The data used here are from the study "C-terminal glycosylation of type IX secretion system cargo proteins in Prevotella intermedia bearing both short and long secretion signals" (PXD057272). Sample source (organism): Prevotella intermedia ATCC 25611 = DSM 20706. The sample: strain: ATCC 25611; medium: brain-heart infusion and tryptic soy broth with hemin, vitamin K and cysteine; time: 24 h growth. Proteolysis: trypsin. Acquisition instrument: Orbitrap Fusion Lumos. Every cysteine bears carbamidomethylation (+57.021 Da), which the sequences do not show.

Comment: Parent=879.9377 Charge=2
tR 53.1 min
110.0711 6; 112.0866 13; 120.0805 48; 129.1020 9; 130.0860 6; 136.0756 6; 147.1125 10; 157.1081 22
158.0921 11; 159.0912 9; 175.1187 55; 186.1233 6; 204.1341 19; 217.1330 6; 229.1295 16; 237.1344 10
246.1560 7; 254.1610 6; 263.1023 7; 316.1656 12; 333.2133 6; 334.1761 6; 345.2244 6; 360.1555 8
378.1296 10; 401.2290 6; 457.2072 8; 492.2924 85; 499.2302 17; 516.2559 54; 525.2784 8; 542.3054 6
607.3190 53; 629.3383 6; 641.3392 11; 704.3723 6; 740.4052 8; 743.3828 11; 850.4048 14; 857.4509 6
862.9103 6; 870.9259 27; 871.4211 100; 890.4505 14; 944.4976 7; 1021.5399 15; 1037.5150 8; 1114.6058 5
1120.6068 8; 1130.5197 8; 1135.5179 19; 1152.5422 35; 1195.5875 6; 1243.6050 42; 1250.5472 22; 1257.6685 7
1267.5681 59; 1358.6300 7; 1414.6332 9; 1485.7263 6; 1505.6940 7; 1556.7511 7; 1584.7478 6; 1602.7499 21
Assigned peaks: y1 +R = 175.1187 | y2 +A = 246.1560 | y3 +V = 345.2244 | y4 +F = 492.2924 | y5 +D = 607.3190 | y9 = 1130.5197 | y10 +L = 1243.6050 | y11 +D = 1358.6300 | y12 +F = 1505.6940 | y13 +P = 1602.7499 | b2 +RP = 254.1610 | b3 +F = 401.2290 | b4 +D = 516.2559 | b5 +L = 629.3383 | b6 +N = 743.3828 | b7 +F = 890.4505 | b8 +F = 1037.5150 | b9 +D = 1152.5422 | b10 +D = 1267.5681 | b11 +F = 1414.6332 | b13 +VA = 1584.7478 | y1-H2O = 157.1081 | y1-NH3 = 158.0921 | y2-NH3 = 229.1295 | b2-NH3 = 237.1344 | b4-NH3 = 499.2302 | b9-NH3 = 1135.5179 | b10-NH3 = 1250.5472 | a13 = 1556.7511 | precursor-H2O^2 = 870.9259 | precursor-NH3^2 = 871.4211 | internal FD = 263.1023 | internal PFD = 360.1555 | internal FDD = 378.1296 | Imm-R-NH3 = 112.0866 | Imm-F = 120.0805
Assignment: RPFDLNFFDDFVAR, probability 90%
Modified residues: none; Formula: C83H115N21O22; Calculated mass: 1757.8526 Da; Bond coverage: 13 of 13; Measured neutral mass: 1757.861 Da; Stretches of unproven order: none